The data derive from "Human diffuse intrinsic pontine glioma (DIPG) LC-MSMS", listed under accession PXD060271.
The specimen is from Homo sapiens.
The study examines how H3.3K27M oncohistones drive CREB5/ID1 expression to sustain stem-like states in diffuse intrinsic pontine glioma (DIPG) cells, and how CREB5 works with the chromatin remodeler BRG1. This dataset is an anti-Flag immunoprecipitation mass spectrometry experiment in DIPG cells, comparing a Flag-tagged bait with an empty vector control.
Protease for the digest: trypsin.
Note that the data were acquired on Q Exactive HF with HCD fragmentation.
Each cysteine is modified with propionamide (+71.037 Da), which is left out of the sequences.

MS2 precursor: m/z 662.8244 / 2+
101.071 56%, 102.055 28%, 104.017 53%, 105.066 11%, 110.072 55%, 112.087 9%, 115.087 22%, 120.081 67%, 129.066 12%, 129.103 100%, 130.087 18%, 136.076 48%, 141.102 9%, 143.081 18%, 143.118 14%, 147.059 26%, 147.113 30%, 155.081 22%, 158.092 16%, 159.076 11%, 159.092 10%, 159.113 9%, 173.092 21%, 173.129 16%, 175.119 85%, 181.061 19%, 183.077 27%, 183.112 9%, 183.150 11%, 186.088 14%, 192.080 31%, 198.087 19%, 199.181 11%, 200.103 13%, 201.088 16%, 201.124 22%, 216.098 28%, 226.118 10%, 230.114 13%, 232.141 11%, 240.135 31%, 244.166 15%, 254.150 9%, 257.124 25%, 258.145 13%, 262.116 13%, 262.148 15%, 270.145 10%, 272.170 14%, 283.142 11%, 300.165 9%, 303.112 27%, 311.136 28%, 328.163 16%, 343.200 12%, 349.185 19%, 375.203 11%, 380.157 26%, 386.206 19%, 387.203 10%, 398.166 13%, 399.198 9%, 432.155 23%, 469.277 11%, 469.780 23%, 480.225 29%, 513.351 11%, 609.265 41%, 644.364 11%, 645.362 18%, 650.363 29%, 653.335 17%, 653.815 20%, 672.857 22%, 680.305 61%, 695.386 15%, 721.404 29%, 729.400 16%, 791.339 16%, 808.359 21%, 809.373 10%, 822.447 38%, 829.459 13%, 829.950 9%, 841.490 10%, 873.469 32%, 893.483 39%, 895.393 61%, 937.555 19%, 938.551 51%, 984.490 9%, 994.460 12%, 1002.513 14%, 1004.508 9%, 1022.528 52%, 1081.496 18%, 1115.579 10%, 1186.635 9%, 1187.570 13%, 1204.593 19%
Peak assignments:
175.119 → y1 +R
232.141 → y2 +G
650.363 → y6
721.404 → y7 +A
822.447 → y8 +T
893.483 → y9 +A
1022.528 → y10 +E
303.112 → b2 +CQ
432.155 → b3 +E
158.092 → y1-NH3
1004.508 → y10-H2O
147.059 → a1
653.815 → precursor-H2O^2
230.114 → TAG internal
101.071 → Imm-Q
102.055 → Imm-E
112.087 → Imm-R-NH3
120.081 → Imm-F
Proposed peptide: CQEATAGFTIGR
Conf.: 0.99
Modified residues: only the fixed ones
Chemical formula: C55H89N17O19S
Calculated mass: 1323.6241 Da
Bonds covered: 7 of 11
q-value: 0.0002
Protein's organism: Homo sapiens
Order taken from the database: C1-Q2, G7-I10